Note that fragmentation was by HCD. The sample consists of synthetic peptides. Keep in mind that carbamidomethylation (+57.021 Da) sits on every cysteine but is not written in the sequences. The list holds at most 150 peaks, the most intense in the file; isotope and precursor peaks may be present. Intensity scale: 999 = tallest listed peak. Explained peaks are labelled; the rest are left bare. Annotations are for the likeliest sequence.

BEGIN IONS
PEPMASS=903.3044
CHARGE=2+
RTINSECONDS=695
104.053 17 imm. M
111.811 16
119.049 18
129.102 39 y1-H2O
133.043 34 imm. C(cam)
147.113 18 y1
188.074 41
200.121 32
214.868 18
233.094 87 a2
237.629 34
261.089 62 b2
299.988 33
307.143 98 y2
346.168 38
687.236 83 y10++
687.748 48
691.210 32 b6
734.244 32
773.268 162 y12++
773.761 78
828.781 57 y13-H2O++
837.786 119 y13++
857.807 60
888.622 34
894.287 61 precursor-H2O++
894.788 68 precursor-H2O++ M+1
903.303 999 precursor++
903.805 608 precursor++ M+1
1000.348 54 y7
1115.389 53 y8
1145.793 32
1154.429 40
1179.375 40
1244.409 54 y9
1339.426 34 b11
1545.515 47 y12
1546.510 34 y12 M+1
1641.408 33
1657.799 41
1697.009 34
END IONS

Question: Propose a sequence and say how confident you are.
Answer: {"MEGDEEDRGCCCCK": "firm, 99%"}

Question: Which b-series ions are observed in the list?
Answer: b2, b6 and b11.